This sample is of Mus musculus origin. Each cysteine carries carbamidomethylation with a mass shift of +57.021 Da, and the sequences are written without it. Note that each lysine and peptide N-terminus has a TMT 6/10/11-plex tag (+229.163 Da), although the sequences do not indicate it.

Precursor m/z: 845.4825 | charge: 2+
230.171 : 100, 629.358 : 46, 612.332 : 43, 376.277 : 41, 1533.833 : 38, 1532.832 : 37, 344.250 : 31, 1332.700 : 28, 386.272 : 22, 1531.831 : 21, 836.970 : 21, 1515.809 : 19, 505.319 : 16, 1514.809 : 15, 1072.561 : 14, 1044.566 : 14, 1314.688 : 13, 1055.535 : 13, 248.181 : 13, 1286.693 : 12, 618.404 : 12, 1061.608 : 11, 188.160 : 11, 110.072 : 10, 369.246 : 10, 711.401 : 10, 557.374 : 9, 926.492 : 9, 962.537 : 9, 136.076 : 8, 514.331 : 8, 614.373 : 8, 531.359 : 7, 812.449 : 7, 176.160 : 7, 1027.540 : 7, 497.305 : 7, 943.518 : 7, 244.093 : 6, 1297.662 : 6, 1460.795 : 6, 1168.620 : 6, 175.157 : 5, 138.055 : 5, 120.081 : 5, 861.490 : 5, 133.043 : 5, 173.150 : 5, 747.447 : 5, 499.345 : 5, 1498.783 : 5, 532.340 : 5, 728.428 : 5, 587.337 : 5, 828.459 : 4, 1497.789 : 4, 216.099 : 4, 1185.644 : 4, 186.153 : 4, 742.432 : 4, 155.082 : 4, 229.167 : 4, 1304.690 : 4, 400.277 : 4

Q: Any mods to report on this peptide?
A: Yes, it is modified: deamidation on N3 and deamidation on Q7.

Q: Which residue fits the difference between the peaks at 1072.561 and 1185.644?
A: Observed 113.083, residue mass 113.084, matched to leucine or isoleucine (L/I).

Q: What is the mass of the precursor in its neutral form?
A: With 1.00728 as the proton mass, (m/z − 1.00728) × 2 = 1688.950 Da.

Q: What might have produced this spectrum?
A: RQN(deam)VTNQ(deam)LEK (confidence 98%)

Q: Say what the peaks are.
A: [(216.10, "internal TN"), (230.17, "intact tag"), (244.09, "internal QN(deam)"), (376.28, "y1"), (386.27, "b1"), (497.31, "b2-NH3"), (505.32, "y2"), (514.33, "b2"), (612.33, "b3-NH3"), (618.40, "y3"), (629.36, "b3"), (711.40, "b4-NH3"), (728.43, "b4"), (747.45, "y4"), (812.45, "b5-NH3"), (836.97, "precursor-NH3 2+"), (861.49, "y5"), (926.49, "b6-NH3"), (943.52, "b6"), (962.54, "y6"), (1044.57, "a7"), (1055.54, "b7-NH3"), (1061.61, "y7"), (1072.56, "b7"), (1168.62, "b8-NH3"), (1185.64, "b8"), (1286.69, "y9-H2O"), (1297.66, "b9-NH3"), (1304.69, "y9"), (1314.69, "b9")]

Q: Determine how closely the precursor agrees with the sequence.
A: Calculation gives m/z 845.4804, hence an error of +2.5 ppm.